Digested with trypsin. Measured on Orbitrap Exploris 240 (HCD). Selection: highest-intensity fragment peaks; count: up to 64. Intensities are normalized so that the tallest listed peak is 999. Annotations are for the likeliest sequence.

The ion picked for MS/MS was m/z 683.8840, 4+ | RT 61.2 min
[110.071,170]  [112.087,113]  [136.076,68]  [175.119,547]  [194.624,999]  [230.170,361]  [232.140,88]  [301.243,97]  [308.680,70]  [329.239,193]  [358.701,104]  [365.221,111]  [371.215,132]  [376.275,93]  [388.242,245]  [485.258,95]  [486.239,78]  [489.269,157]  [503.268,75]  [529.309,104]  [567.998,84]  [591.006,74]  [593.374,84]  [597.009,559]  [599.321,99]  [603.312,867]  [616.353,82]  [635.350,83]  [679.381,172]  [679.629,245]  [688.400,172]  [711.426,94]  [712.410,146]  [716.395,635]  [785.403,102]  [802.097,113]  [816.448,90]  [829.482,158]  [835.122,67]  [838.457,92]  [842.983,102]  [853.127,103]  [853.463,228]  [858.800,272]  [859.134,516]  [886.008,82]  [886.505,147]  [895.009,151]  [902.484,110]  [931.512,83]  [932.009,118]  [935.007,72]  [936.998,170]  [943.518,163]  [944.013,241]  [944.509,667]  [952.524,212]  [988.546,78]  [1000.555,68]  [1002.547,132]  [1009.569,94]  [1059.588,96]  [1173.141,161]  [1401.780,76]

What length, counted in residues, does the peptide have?
The peptide has 21 residues.

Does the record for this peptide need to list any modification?
Yes, it is modified: a TMT 6/10/11-plex tag on the N-terminus, carbamidomethylation on C2 and a TMT 6/10/11-plex tag on K10.

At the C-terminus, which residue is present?
R, arginine.

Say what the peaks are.
y(1)	175.119
y(3)	388.242
y(3)++	194.624
y(4)	503.268
y(5)	616.353
y(5)++	308.680
y(6)++	365.221
y(10)++	529.309
y(14)+++	567.998
y(15)++	895.009
y(15)+++	597.009
y(16)++	952.524
y(16)+++	635.350
y(20)+++	802.097
b(1)	329.239
b(2)	489.269
b(3)	603.312
b(4)	716.395
b(5)	829.482
b(6)	944.509
b(11)++	838.457
b(13)++	902.484
b(15)++	1002.547
b(18)++	1173.141
b(20)+++	853.463
y(3)-NH3	371.215
y(4)-H2O	485.258
y(4)-NH3	486.239
y(5)-NH3	599.321
y(6)-H2O	711.426
y(6)-NH3	712.410
y(14)-NH3++	842.983
y(15)-H2O++	886.008
y(15)-NH3++	886.505
y(16)-H2O++	943.518
y(16)-NH3++	944.013
y(17)-NH3++	1000.555
b(14)-H2O++	936.998
a(1)	301.243
a(4)	688.400
prec-H2O++++	679.381
prec-NH3++++	679.629
immonium R-NH3	112.087
cleaved tag	230.170

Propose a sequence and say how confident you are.
[TMT6plex]-VC[Carbamidomethyl]NLIDSGTK[TMT6plex]EGASILLDGRR [confident, 99%]

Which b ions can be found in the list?
b1, b2, b3, b4, b5, b6, b11, b13, b15, b18 and b20.

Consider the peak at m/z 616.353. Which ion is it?
m/z 616.353 represents y(5), namely the last 5 residues (LDGRR), charge 1+.

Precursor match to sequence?
That is an error of +0.5 ppm, since the calculated m/z is 683.8837.

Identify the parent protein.
Methylmalonate-semialdehyde/malonate-semialdehyde dehydrogenase [acylating], mitochondrial (Aldh6a1, Q9EQ20), residues 367 to 387.